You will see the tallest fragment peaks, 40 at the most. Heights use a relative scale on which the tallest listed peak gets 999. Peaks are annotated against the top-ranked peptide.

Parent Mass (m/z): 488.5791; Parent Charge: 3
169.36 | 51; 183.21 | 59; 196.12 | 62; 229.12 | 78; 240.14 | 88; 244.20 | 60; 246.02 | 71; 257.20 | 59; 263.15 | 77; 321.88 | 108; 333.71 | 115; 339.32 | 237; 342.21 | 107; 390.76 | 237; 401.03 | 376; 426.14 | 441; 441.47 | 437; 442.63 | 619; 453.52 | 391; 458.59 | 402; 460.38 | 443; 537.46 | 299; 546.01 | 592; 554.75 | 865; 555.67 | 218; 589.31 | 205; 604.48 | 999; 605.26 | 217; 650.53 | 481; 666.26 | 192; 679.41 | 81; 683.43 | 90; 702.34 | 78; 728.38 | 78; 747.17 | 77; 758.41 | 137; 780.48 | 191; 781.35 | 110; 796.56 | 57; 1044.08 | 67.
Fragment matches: 683.43 is y7+, 342.21 is y7++, 780.48 is y8+, 390.76 is y8++, 426.14 is y9++, 554.75 is y11++, 604.48 is y12++, 240.14 is b2-NH3+, 339.32 is b3-NH3+, 650.53 is b13-H2O++, 229.12 is a2+, 546.01 is y6+ or y11-H2O++, 666.26 is b6-H2O+ or y7-NH3+
ID: QQVEQAPHSSPGAK
Confidence: 0.90
Mods: none | Calculated mass: 1462.7165 Da | Cleavages seen: 5 of 13 | From protein: Guanosine-3',5'-bis(diphosphate) 3'-pyrophosphohydrolase MESH1 (Hddc3, Q9D114) | Protein's organism: Mus musculus | Order taken from the database: E4-Q5, H8-K14

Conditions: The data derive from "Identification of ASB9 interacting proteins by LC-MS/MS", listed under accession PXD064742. Sample organism: Mus musculus. Sample conditions: material: testis lysate; treatment: immunoprecipitation with anti-ASB9 antibody; extract: ASB9 immunoprecipitate, in-gel digest. Digestion: trypsin. Spectrometer: LTQ Orbitrap Velos. Low-resolution MS/MS; allow 0.5 m/z on fragment masses.